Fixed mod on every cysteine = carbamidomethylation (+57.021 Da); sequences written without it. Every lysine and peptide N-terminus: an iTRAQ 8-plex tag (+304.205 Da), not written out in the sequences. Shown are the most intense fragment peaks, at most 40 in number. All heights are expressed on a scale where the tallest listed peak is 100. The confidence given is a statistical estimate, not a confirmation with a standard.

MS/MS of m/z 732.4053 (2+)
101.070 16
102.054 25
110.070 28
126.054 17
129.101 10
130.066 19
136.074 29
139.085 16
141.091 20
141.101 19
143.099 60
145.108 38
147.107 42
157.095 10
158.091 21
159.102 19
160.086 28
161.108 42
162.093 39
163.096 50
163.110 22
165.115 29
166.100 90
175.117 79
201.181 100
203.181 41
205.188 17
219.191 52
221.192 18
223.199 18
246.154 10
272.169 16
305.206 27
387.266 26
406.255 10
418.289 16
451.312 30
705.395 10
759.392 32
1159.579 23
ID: TLADAEGDVLR
Reliability: 90%
Formula: C55[13C]7H106N17[15N]O22
Calculated monoisotopic mass: 1462.7934 Da
Bonds covered: 4 of 10
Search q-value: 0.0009
Observed mass: 1462.796 Da
Residues the ladder does not order: L2-D4, A5-D8, V9-L10
Identified fragments:
101.070 16 n/a
102.054 25 Imm-E
110.070 28 n/a
126.054 17 n/a
129.101 10 n/a
130.066 19 n/a
136.074 29 n/a
139.085 16 n/a
141.091 20 n/a
141.101 19 n/a
143.099 60 n/a
145.108 38 n/a
147.107 42 n/a
157.095 10 n/a
158.091 21 y(1)-NH3
159.102 19 n/a
160.086 28 n/a
161.108 42 n/a
162.093 39 n/a
163.096 50 n/a
163.110 22 n/a
165.115 29 n/a
166.100 90 n/a
175.117 79 y(1)
201.181 100 n/a
203.181 41 n/a
205.188 17 n/a
219.191 52 n/a
221.192 18 n/a
223.199 18 n/a
246.154 10 n/a
272.169 16 n/a
305.206 27 intact tag
387.266 26 y(3)
406.255 10 b(1)
418.289 16 n/a
451.312 30 n/a
705.395 10 b(4)
759.392 32 y(7)
1159.579 23 n/a

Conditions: The sample originates from Drosophila melanogaster. Experimental condition: material: male reproductive system (testis, accessory gland, ejaculatory duct, ejaculatory bulb); extract: TiO2 phosphopeptide enrichment; mixed conditions: Wolbachia wMel-infected and uninfected males, 3 replicates each. The protein sample was treated with trypsin for digestion. Instrument and fragmentation method: Q Exactive HF, HCD.